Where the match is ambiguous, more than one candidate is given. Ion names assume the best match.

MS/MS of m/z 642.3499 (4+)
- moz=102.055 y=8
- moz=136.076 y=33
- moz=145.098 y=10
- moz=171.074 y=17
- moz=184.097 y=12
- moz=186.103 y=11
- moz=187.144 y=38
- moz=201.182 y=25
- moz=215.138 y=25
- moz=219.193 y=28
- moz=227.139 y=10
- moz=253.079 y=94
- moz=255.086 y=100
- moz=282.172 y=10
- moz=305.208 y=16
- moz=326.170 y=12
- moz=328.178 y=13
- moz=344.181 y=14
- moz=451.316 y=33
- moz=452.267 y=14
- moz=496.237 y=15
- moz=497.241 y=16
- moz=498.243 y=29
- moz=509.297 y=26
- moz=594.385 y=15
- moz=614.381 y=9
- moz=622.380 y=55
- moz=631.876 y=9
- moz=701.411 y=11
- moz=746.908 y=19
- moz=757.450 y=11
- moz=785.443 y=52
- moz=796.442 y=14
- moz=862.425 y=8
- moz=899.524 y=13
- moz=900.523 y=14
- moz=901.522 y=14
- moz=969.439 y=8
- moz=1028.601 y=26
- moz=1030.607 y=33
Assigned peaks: y1 = 451.316; y2 = 614.381; y3 = 701.411; y5++ = 631.876; y7++ = 746.908; y8++ = 796.442; b2 = 215.138; b3 = 344.181; b7 = 862.425; b3-H2O = 326.170; a2 = 187.144; Imm-E = 102.055; Imm-Y = 136.076
Proposed sequence: TLELFEEIVDDK[+304.2054]ESYK[+304.2054]
Probability correct: 0.99
Alternative assignments: none close
Theoretical neutral mass: 2565.3675 Da | Mass error: +1.2 ppm | Share of listed intensity explained: 25% | Backbone bonds with an ion: 9 of 15 | Order not fixed by the main ion series: T1-L2, L4-E7, K12-E13

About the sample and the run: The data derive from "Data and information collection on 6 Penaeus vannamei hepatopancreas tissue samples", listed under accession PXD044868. Species sampled: Penaeus vannamei. The sample: material: hepatopancreas; treatment: white spot syndrome virus infection; time: 12 h post infection. Protease: trypsin. Note that the instrument was Q Exactive HF.